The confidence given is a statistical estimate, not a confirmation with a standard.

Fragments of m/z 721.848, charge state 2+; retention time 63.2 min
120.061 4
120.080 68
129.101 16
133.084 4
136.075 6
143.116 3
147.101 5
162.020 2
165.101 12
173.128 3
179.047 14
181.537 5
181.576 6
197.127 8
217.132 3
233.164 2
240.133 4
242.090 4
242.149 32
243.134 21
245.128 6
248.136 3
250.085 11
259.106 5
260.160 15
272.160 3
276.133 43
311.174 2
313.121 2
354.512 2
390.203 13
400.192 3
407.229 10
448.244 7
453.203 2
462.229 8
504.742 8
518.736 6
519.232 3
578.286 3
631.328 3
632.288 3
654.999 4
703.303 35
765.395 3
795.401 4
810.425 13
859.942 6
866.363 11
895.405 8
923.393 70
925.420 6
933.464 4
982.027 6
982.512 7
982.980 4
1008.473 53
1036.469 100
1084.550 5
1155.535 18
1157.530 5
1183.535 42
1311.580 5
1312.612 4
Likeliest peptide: AGDRSTDYGIFQI
Certainty: secure
PTMs: none
Intensity explained: 69%
Bond coverage: 7 of 12
Source protein: Lysozyme C (LYZ, P61626)
Position in protein: 65-77
Annotated peaks: 120.080 immonium F; 136.075 immonium Y; 242.149 y2-H2O; 243.134 y2-NH3; 260.160 y2; 276.133 int FQ; 390.203 y3-NH3; 400.192 b4; 407.229 y3; 518.736 b10^2; 703.303 b7; 866.363 b8; 923.393 b9; 1008.473 a10; 1036.469 b10; 1155.535 a11; 1183.535 b11; 1311.580 b12

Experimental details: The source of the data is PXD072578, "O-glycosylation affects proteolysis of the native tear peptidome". Taxonomy: Homo sapiens. Conditions of this sample: material: tear fluid; extract: endogenous peptides (10 kDa filtrate). Take into account that no protease digestion was applied to these peptides. Note that the data were acquired on Orbitrap Eclipse with HCD fragmentation.